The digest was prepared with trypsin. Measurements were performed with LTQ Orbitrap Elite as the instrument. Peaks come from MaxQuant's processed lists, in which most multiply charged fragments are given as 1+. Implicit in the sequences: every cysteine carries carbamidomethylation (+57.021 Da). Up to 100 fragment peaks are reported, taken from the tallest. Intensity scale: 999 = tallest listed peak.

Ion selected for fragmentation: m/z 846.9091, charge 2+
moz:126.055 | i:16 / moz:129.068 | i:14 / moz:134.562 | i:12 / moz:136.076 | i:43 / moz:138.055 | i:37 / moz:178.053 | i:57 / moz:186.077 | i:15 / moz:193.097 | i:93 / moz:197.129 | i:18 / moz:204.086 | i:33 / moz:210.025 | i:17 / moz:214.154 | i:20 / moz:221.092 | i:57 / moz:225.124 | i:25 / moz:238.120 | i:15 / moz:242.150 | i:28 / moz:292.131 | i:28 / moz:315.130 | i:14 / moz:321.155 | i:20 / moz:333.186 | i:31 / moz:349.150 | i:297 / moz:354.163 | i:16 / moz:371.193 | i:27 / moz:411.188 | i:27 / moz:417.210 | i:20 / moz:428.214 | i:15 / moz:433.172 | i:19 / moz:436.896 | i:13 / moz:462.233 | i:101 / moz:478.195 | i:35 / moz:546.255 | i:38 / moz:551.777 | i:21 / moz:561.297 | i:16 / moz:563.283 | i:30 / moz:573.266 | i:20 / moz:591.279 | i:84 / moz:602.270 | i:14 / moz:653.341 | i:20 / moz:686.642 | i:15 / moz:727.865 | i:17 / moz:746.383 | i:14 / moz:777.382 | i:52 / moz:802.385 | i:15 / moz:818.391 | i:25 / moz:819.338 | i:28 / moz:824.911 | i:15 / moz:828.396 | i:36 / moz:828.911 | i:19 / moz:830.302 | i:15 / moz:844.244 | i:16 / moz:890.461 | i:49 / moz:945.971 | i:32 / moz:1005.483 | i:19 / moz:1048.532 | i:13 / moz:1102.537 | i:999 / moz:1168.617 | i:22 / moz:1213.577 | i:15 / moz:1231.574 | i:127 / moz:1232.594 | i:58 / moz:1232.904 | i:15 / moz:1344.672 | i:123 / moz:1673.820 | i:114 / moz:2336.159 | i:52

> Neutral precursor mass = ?
Subtract 1.00728 from the m/z and multiply the result by 2: 1691.804 Da.

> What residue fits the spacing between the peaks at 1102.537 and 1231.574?
Peak-to-peak difference 129.037; matches glutamate (E), residue mass 129.043.

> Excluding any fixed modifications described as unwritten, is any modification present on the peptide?
None.

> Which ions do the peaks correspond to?
y3 +SAR (333.186), y5 +EV (561.297), y7 +SE (777.382), y8 +L (890.461), y9 +D (1005.483), y10 +P (1102.537), y10^2+ (551.777), y11 +E (1231.574), y12 +L (1344.672), y14^2+ +YQ (818.391), b2 +GY (221.092), b3 +Q (349.150), b4 +L (462.233), b5 +E (591.279), y11-18 (1213.577), y13-18^2+ (727.865), b5-18 (573.266), a2 (193.097), a3 (321.155), a5 (563.283), internal-QL-28 (214.154), internal-QL (242.150), internal-YQ (292.131), internal-QLE (371.193), imm(Y) (136.076)

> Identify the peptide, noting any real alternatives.
GYQLEPDLSEEVSAR (very strong)

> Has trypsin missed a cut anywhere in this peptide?
It has none.

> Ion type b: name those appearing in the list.
b2, b3, b4 and b5.